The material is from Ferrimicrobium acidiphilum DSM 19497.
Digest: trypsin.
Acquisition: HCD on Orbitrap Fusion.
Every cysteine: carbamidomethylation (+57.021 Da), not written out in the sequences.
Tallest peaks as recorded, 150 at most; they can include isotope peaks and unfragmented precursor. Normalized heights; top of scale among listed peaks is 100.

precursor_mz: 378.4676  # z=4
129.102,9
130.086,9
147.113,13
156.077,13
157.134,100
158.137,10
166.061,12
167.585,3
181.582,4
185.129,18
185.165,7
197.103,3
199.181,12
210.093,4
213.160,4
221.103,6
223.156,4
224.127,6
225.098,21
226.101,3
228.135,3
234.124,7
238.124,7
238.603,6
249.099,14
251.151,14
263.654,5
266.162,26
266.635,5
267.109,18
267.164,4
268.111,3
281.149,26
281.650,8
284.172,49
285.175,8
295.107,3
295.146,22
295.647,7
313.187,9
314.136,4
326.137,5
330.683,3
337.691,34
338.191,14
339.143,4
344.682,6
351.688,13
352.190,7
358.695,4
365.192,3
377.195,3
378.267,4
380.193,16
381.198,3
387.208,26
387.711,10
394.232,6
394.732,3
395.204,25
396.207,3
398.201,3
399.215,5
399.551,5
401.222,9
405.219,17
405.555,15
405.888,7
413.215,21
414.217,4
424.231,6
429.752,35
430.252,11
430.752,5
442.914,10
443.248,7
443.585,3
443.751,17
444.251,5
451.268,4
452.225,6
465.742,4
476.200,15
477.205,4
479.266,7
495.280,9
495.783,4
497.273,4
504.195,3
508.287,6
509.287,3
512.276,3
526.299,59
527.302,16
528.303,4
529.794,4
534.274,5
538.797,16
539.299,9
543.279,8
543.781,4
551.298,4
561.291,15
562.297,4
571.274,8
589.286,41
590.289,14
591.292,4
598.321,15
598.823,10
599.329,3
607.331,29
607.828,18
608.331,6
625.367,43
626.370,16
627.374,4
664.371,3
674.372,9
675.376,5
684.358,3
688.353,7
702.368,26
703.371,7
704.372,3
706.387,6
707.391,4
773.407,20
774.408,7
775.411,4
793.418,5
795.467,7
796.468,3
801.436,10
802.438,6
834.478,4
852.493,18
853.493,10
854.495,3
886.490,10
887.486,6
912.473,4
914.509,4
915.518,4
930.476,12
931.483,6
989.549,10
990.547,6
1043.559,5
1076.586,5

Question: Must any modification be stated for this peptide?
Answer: No reportable modification.

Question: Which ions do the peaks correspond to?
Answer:
129.102: y1-H2O
130.086: y1-NH3
147.113: y1
157.134: a2
158.137: a2 M+1
185.129: b2
185.165: internal-IV-CO
197.103: internal-HS-CO
213.160: internal-IV
223.156: internal-IH-CO
225.098: internal-HS
226.101: internal-HS M+1
228.135: internal-GGI
249.099: internal-EH-H2O
251.151: internal-IH
263.654: y4++
266.162: y2-H2O
267.109: internal-EH
267.164: y2-H2O M+1
268.111: internal-EH M+1
284.172: y2
285.175: y2 M+1
313.187: y5++
339.143: internal-SHGG
358.695: b7++
365.192: internal-HGGI
380.193: internal-LEH
381.198: internal-LEH M+1
387.208: b8++
387.711: b8++ M+1
395.204: y3-H2O
396.207: y3-H2O M+1
405.219: y11+++
405.555: y11+++ M+1
405.888: y11+++ M+2
413.215: y3
414.217: y3 M+1
442.914: y12+++
443.248: y12+++ M+1
443.585: y12+++ M+2
443.751: b9++
444.251: b9++ M+1
451.268: internal-IIHS
495.280: y9++
495.783: y9++ M+1
508.287: y4-H2O
509.287: y4-H2O M+1
526.299: y4
527.302: y4 M+1
528.303: y4 M+2
529.794: y10-H2O++
538.797: y10++
539.299: y10++ M+1
598.321: y11-H2O++
598.823: y11-H2O++ M+1
599.329: y11-H2O++ M+2
607.331: y11++
607.828: y11++ M+1
608.331: y11++ M+2
625.367: y5
626.370: y5 M+1
627.374: y5 M+2
773.407: b8
774.408: b8 M+1
775.411: b8 M+2
795.467: y7
796.468: y7 M+1
834.478: y8-H2O
852.493: y8
853.493: y8 M+1
854.495: y8 M+2
886.490: b9
887.486: b9 M+1
989.549: y9
990.547: y9 M+1
1076.586: y10

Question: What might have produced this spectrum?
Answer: AIIHSHGGIVLEHK (confident)

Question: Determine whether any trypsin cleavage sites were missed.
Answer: It has none.

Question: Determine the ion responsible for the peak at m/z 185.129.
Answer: m/z 185.129 is due to b2, that is, the first 2 residues (AI), charge 1+.

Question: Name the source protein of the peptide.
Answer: Acetyl-coenzyme A synthetase (acsA3, A0A0D8FSF9), residues 275 to 288.